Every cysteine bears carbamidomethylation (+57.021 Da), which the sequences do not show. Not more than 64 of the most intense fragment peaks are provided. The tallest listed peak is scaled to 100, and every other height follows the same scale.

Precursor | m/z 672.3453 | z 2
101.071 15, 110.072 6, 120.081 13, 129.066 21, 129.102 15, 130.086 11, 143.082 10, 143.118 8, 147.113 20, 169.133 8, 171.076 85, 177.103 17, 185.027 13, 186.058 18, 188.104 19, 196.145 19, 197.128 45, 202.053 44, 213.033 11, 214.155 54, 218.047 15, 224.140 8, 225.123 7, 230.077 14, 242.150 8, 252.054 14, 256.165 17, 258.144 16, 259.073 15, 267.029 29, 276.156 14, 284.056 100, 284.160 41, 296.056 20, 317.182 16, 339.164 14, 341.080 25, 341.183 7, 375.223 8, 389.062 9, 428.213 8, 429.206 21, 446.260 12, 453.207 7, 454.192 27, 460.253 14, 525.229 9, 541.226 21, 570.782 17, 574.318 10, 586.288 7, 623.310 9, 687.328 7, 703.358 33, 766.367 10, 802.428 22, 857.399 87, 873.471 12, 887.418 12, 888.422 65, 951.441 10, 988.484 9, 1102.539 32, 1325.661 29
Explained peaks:
y1: 147.11
y2: 276.16
y3: 375.22
y4: 446.26
y5: 574.32
y6: 703.36
y7: 802.43
y8: 873.47
y9: 988.48
y10: 1102.54
b2: 242.15
y1-18: 129.10
y1-17: 130.09
y2-18: 258.14
b2-18: 224.14
b2-17: 225.12
b3-17: 339.16
b4-18: 453.21
b4-17: 454.19
b5-17: 525.23
b6-18: 623.31
b9-18: 951.44
a1: 101.07
a2: 214.16
internal-AVEQ: 428.21
Proposed sequence: QINDAVEQAVEK - 0.99
Mods: none | Formula: C56H94N16O22 | Calculated monoisotopic mass: 1342.6729 Da | Precursor error: +2.4 ppm | Taxon: Danio rerio | Measured neutral mass: 1342.676 Da | Stretches of unproven order: Q1-I2

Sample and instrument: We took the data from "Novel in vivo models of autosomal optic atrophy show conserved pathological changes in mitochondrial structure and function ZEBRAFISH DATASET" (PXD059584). The sample was sourced from Danio rerio. Recorded for this sample: material: larval heads. The enzyme used for digestion was trypsin. Instrument for these spectra: Q Exactive. Peaks come from MaxQuant's processed lists, in which most multiply charged fragments are given as 1+.